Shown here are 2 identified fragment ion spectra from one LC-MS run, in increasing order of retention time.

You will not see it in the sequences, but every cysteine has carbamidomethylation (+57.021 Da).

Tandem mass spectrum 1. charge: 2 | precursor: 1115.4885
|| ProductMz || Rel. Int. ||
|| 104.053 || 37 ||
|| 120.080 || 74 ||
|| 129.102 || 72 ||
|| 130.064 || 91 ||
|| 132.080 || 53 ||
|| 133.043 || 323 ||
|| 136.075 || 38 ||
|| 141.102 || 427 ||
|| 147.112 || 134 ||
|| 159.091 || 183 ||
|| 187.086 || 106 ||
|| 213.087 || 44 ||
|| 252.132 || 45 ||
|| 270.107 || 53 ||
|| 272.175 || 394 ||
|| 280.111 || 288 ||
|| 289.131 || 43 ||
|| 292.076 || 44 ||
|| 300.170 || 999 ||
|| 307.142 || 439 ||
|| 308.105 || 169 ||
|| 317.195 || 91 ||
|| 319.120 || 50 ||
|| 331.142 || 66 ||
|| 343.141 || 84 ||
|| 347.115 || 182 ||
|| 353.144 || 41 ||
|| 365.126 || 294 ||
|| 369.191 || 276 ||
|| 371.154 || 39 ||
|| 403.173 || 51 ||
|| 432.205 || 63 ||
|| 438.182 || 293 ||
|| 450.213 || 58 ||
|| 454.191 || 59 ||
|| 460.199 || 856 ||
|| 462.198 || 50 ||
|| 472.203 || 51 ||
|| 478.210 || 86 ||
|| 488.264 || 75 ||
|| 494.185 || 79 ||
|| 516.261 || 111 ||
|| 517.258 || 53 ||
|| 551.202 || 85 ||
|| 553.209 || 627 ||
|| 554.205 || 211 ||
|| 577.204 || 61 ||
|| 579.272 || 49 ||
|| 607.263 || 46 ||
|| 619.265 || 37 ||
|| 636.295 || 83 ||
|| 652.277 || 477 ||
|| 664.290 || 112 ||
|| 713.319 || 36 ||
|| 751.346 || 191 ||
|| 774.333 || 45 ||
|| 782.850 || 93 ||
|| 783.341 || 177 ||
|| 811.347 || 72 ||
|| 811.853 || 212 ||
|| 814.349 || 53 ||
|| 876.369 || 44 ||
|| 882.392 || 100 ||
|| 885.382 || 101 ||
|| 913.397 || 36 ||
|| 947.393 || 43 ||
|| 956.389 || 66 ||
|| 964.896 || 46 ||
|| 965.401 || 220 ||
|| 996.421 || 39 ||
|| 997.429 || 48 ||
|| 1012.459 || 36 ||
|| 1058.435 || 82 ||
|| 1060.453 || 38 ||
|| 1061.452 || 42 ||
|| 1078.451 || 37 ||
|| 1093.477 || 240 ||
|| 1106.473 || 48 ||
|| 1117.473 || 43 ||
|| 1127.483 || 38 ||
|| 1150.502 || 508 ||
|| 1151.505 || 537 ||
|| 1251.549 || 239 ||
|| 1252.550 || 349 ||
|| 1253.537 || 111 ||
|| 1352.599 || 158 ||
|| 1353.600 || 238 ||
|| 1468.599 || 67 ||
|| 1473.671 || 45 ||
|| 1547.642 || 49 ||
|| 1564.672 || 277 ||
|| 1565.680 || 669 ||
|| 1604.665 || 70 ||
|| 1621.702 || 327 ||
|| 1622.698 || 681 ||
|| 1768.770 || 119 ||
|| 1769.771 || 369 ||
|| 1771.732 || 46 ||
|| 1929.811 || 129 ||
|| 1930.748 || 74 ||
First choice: IWCFGPDTTGPNMVVDMCK as its M+2 isotope 0.99
Matched intensity: 80%
Observed mass: 2228.962 Da (M+2 peak)
Peak assignments: 104.053 = imm(M), 120.080 = imm(F), 129.102 = y1-H2O, 133.043 = imm(C(cam)), 147.112 = y1, 159.091 = imm(W), 213.087 = int PD, 270.107 = int GPD, 272.175 = a2, 280.111 = int CF-CO, 289.131 = y2-H2O, 292.076 = int MC, 300.170 = b2, 307.142 = y2, 308.105 = int CF, 319.120 = int WC-CO, 343.141 = int PNM, 347.115 = int WC, 365.126 = int CFG, 371.154 = int GPDT, 432.205 = a3, 438.182 = y3, 460.199 = b3, 472.203 = int PDTTG, 494.185 = int WCF, 551.202 = int WCFG, 553.209 = y4, 579.272 = a4, 607.263 = b4, 636.295 = a5, 652.277 = y5, 664.290 = b5, 751.346 = y6, 774.333 = y14-NH3++, 782.850 = y14++, 811.347 = y15++, 811.853 = y15++ 13C, 876.369 = b7, 882.392 = y7, 956.389 = y17-NH3++, 964.896 = y17++, 965.401 = y17++ 13C, 996.421 = y8, 997.429 = y8 13C, 1060.453 = b9-H2O, 1061.452 = b9-H2O 13C, 1078.451 = b9, 1093.477 = y9, 1117.473 = b10-H2O, 1150.502 = y10, 1151.505 = y10 13C, 1251.549 = y11, 1252.550 = y11 13C, 1352.599 = y12, 1353.600 = y12 13C, 1547.642 = y14-NH3, 1564.672 = y14, 1565.680 = y14 13C, 1604.665 = y15-NH3, 1621.702 = y15, 1622.698 = y15 13C, 1768.770 = y16, 1769.771 = y16 13C

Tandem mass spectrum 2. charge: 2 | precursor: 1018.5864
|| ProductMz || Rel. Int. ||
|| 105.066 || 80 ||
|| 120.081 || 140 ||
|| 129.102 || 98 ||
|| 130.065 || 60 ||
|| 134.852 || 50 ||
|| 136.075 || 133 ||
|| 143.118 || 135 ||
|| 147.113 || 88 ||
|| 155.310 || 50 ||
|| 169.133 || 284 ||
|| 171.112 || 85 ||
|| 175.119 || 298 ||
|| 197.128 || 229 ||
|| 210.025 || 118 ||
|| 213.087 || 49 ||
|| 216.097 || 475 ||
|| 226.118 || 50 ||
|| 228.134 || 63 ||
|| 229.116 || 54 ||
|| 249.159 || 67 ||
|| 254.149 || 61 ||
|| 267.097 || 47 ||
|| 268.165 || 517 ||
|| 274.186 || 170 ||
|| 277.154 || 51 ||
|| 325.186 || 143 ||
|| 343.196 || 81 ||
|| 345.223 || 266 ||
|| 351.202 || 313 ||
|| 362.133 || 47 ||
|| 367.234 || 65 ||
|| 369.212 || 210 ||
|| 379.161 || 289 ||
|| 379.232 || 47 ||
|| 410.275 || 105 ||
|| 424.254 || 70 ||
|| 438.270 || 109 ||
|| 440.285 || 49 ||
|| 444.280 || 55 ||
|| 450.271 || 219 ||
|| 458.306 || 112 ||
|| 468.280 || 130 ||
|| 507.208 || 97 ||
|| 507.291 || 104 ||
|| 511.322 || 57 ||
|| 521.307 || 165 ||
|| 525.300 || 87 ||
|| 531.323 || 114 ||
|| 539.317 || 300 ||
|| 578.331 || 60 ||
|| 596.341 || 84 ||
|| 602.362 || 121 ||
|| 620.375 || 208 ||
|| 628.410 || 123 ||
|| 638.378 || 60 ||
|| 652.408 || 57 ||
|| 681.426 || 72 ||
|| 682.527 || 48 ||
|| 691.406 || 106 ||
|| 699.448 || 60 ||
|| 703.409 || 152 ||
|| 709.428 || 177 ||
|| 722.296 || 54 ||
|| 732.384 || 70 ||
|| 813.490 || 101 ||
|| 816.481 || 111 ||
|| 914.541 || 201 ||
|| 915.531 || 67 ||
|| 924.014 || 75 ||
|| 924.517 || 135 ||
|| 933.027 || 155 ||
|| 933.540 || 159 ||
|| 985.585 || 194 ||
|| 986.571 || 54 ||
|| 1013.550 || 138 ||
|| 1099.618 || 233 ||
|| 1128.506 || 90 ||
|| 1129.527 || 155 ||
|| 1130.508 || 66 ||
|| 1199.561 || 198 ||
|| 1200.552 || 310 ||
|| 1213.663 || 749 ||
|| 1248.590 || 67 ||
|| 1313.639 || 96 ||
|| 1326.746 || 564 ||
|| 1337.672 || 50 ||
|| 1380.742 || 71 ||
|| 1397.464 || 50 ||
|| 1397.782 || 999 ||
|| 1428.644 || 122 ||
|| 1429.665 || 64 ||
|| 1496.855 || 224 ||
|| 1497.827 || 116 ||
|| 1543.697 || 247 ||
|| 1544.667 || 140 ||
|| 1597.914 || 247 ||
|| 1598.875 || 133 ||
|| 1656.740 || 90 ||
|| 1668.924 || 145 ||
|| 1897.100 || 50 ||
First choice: GIPVATVAINNATNAGLLAVR as its M+1 isotope 0.99
Matched intensity: 59%
Observed mass: 2035.158 Da (M+1 peak)
Peak assignments: 143.118 = a2, 169.133 = int PV-CO, 171.112 = b2, 175.119 = y1, 197.128 = int PV, 216.097 = int TN, 228.134 = int IN, 268.165 = b3, 274.186 = y2, 343.196 = int ATVA, 345.223 = y3, 367.234 = b4, 369.212 = int PVAT, 410.275 = a5, 438.270 = b5, 458.306 = y4, 468.280 = int PVATV, 511.322 = a6, 521.307 = b6-H2O, 539.317 = b6, 620.375 = b7-H2O, 628.410 = y6, 638.378 = b7, 681.426 = a8, 691.406 = b8-H2O, 699.448 = y7, 709.428 = b8, 813.490 = y8, 914.541 = y9, 924.014 = y19-H2O++, 924.517 = y19-NH3++, 933.027 = y19++, 985.585 = y10, 1099.618 = y11, 1213.663 = y12, 1326.746 = y13, 1380.742 = y14-NH3, 1397.782 = y14, 1496.855 = y15, 1597.914 = y16, 1668.924 = y17

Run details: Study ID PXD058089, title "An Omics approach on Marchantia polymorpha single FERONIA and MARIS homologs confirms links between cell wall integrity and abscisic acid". Organism(s): Marchantia polymorpha. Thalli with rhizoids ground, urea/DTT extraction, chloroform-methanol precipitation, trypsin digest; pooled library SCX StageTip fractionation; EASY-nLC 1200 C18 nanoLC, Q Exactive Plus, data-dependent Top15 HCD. Experimental condition: run type: fraction series; material: thallus with rhizoids; pooled conditions: Tak-1, Tak-2, Mpfer-1, Mpmri-1; extract: strong cation exchange fractionation; fraction: SCX fraction 7. Digestion protease: trypsin. Instrument used: Q Exactive Plus. Fragmentation used: HCD.